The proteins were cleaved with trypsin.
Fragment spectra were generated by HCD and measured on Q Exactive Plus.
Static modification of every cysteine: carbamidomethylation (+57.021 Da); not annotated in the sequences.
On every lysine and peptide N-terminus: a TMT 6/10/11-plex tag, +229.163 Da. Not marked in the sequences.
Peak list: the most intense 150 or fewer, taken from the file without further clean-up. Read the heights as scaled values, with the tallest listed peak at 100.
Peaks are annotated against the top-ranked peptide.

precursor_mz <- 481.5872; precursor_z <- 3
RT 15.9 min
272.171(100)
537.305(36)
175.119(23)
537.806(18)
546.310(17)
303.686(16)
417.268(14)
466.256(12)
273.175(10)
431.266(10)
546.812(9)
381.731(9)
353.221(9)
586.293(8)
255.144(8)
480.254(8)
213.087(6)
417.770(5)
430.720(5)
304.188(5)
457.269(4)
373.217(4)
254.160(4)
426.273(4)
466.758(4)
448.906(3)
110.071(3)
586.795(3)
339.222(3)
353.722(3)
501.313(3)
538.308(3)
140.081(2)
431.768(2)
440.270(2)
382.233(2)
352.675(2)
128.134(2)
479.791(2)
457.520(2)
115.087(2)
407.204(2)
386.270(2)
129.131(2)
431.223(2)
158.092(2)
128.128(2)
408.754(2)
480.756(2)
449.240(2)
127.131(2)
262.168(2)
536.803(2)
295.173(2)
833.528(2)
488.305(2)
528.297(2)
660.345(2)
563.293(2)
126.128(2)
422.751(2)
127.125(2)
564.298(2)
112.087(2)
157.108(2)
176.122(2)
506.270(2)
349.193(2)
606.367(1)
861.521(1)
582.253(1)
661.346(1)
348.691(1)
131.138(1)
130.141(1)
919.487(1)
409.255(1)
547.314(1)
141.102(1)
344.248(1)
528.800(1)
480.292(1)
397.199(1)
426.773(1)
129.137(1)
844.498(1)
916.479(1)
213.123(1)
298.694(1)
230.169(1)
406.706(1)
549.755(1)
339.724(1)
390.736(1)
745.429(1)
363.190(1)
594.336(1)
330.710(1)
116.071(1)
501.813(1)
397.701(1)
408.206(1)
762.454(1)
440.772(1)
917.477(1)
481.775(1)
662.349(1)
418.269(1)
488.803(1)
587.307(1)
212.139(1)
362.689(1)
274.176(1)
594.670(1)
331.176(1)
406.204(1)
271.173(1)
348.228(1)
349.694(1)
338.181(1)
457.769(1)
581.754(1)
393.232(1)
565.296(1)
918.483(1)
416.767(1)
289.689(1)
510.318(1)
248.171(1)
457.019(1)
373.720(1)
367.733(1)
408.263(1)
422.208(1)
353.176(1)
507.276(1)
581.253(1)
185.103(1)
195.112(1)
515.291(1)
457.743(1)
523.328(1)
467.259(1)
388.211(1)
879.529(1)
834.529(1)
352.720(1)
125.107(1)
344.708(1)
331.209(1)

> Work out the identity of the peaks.
110.071 imm. H
112.087 imm. R-NH3
126.128 reporter ion
127.125 reporter ion
127.131 reporter ion
128.128 reporter ion
128.134 reporter ion
129.131 reporter ion
129.137 reporter ion
130.141 reporter ion
131.138 reporter ion
157.108 y1-H2O
158.092 y1-NH3
175.119 y1
176.122 y1 isotope
213.087 int(PD)
230.169 tag ion
254.160 y2-H2O
255.144 y2-NH3
262.168 b2²⁺
272.171 y2
273.175 y2 isotope
274.176 y2 2nd isotope
303.686 b3-H3PO4²⁺
304.188 b3-H3PO4²⁺ isotope
352.675 b3²⁺
353.176 b3²⁺ isotope
353.221 b4-H3PO4²⁺
353.722 b4-H3PO4²⁺ isotope
381.731 b5-H3PO4²⁺
382.233 b5-H3PO4²⁺ isotope
386.270 b1
422.208 b5-NH3²⁺
430.720 b5²⁺
431.223 b5²⁺ isotope
431.266 b6-H3PO4²⁺
431.768 b6-H3PO4²⁺ isotope
479.791 b7-H3PO4²⁺
480.292 b7-H3PO4²⁺ isotope
523.328 b2
537.305 b8-H3PO4²⁺
537.806 b8-H3PO4²⁺ isotope
538.308 b8-H3PO4²⁺ 2nd isotope
586.293 b8²⁺
586.795 b8²⁺ isotope
606.367 b3-H3PO4
762.454 b5-H3PO4
861.521 b6-H3PO4

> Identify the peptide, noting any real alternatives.
1) RHT(+79.97)VGVPDPR (confidence 99%)

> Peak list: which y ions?
y1 and y2.